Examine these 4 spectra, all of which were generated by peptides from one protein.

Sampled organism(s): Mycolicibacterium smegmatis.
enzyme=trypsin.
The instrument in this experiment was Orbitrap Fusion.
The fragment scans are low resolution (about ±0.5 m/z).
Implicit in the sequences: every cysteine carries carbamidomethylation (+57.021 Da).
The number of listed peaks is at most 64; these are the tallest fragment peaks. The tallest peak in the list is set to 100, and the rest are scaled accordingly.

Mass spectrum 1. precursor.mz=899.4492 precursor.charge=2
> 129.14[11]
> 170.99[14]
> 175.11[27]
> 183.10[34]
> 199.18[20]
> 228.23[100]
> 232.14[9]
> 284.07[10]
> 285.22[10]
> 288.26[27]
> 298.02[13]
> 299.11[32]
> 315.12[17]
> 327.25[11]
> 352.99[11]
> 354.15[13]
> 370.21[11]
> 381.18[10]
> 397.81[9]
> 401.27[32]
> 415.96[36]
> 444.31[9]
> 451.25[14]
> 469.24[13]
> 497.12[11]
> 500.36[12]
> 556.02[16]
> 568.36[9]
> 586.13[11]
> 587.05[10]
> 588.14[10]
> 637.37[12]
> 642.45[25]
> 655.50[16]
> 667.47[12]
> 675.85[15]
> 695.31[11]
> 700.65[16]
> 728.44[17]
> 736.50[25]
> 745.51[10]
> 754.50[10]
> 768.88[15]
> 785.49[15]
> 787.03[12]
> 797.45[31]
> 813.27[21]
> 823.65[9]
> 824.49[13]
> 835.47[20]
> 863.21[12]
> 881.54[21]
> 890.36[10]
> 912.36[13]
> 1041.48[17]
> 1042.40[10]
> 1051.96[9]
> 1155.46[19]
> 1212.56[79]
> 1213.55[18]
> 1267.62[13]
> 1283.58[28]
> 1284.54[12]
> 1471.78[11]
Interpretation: GAVVSTAGNEDCHVILR [99%]
Fragment assignments:
  175.11 y1
  288.26 y2
  401.27 y3
  500.36 y4
  637.37 y5
  797.45 y6
  912.36 y7
  1041.48 y8
  1155.46 y9
  1212.56 y10
  1283.58 y11
  642.45 y11^2
  1471.78 y13
  736.50 y13^2
  835.47 y15^2
  129.14 b2
  228.23 b3
  327.25 b4
  568.36 b7-18
  299.11 a4
  890.36 p-18^2
  1042.40 y8 M+1
  1213.55 y10 M+1
  1284.54 y11 M+1

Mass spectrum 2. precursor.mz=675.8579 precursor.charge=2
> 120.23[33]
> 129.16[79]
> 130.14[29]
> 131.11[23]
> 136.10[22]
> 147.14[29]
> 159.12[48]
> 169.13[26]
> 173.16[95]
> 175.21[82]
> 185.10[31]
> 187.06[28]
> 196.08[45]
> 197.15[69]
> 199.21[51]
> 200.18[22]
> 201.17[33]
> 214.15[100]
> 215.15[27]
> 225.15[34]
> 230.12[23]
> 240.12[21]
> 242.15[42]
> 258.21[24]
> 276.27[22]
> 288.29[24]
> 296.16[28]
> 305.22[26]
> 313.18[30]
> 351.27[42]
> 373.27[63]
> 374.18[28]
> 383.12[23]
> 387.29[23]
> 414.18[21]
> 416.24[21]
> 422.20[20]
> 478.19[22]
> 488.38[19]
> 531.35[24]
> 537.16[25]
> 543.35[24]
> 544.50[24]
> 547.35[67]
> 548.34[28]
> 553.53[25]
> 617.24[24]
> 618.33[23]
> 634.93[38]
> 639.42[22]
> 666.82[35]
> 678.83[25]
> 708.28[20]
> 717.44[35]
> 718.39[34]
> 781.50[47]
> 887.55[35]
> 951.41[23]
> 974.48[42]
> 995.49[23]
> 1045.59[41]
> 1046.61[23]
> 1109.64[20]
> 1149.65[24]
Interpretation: QLASGLSM[Oxidation]PVGFK [99%]
Fragment assignments:
  147.14 y1
  351.27 y3
  547.35 y5
  781.50 y7
  951.41 y9
  1109.64 y11
  242.15 b2
  313.18 b3
  129.16 y1-18
  276.27 y2-18
  225.15 b2-17
  296.16 b3-17
  383.12 b4-17
  639.42 b7-18
  214.15 a2
  666.82 p-18^2
  120.23 immonium F
  548.34 y5 M+1

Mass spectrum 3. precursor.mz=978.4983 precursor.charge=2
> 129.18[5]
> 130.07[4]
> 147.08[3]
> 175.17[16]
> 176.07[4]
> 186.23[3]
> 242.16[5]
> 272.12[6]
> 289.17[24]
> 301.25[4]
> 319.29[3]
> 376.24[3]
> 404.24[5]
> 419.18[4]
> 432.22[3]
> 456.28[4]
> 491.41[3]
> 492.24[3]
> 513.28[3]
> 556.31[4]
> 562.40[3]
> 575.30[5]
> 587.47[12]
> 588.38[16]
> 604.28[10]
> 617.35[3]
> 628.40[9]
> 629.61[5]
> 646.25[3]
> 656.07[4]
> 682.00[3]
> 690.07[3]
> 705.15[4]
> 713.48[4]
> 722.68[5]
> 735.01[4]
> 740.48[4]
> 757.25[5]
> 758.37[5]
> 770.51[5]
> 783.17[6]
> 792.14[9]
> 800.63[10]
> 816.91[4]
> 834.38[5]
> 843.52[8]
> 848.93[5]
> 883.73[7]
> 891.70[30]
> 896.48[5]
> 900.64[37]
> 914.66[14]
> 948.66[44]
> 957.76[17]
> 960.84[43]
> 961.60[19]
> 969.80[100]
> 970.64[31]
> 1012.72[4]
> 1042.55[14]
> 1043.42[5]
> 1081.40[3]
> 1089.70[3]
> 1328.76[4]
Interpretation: VAADRDEVADILAGRDNR [99%]
Fragment assignments:
  175.17 y1
  289.17 y2
  404.24 y3
  617.35 y5
  914.66 y8
  1328.76 y12
  800.63 y14^2
  242.16 b3
  513.28 b5
  628.40 b6
  1042.55 b10
  891.70 b17^2
  272.12 y2-17
  896.48 y8-18
  740.48 b7-17
  969.80 p-18^2
  1043.42 b10 M+1

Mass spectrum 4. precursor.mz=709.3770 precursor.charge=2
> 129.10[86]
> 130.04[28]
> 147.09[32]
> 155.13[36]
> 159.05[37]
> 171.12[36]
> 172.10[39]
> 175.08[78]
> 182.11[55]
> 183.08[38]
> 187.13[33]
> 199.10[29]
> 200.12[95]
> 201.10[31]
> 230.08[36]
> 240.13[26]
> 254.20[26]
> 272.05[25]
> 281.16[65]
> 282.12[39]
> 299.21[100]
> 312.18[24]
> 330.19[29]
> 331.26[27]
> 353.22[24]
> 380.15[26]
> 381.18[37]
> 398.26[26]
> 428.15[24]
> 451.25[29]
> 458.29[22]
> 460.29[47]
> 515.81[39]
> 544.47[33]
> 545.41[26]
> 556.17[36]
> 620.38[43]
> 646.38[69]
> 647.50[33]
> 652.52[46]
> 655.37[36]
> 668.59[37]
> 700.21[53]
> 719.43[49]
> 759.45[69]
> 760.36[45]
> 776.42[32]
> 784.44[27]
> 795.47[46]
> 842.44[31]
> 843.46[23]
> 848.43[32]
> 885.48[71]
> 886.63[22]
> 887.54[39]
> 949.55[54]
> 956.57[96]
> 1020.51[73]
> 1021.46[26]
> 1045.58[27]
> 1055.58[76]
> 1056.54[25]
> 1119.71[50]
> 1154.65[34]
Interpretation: QAVVATEVAQM[Oxidation]VR [99%]
Fragment assignments:
  175.08 y1
  620.38 y5
  719.43 y6
  848.43 y7
  949.55 y8
  1020.51 y9
  1119.71 y10
  200.12 b2
  299.21 b3
  398.26 b4
  182.11 b2-18
  281.16 b3-18
  380.15 b4-18
  451.25 b5-18
  172.10 a2
  700.21 p-18^2
  1021.46 y9 M+1

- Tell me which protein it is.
  Phospho-2-dehydro-3-deoxyheptonate aldolase (MSMEI_2729, I7G0N8).

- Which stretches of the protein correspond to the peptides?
  VAADRDEVADILAGRDNR (43-60), QLASGLSMPVGFK (181-193), GAVVSTAGNEDCHVILR (225-241), QAVVATEVAQMVR (286-298).

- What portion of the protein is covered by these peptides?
  Together they cover 61 out of 350 residues (17%).